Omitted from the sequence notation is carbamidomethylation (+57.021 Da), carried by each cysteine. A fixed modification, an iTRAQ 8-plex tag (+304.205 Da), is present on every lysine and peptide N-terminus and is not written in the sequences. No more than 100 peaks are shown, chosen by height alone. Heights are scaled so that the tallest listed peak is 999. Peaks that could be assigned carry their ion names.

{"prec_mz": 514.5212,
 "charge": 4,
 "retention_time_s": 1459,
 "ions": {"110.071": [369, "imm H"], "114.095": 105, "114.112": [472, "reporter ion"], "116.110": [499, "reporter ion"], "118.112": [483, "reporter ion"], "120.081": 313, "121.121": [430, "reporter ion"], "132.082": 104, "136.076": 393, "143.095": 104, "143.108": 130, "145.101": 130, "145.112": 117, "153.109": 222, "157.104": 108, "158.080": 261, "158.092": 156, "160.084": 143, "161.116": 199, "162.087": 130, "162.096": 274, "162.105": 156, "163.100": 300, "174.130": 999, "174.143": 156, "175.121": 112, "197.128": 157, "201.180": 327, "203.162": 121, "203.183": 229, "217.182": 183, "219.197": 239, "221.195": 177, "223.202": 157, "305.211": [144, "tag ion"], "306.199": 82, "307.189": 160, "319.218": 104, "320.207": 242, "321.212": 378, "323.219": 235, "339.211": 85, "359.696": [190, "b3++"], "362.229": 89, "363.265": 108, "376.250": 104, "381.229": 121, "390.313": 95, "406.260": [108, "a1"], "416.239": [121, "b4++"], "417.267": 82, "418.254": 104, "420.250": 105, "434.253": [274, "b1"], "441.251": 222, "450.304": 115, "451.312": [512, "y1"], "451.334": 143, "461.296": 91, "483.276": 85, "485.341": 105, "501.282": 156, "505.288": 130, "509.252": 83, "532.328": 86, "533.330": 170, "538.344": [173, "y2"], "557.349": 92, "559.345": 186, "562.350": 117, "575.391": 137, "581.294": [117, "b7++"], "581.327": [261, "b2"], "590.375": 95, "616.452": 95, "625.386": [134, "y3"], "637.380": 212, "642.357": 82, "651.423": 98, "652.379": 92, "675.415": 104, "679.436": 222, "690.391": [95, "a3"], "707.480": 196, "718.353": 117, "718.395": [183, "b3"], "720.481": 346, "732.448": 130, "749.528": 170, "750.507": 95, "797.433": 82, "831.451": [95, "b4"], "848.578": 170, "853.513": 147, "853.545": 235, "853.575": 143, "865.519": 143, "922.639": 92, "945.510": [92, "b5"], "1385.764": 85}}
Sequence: EFHLNESGDPSSK (confident)
Mods: only the fixed ones
Elemental formula: C75[13C]14H139N23[15N]2O30
Mass error: +1.3 ppm
Share of listed intensity explained: 26%
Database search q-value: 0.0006
Measured neutral mass: 2054.056 Da
Order not shown by the fragments: E6-S7, G8-P10

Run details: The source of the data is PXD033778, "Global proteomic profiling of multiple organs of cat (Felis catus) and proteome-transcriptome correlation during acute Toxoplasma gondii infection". The sample originates from Felis catus. Recorded for this sample: time: 7 days post-infection. Digestion was done with trypsin. Analysis was carried out on TripleTOF 5600.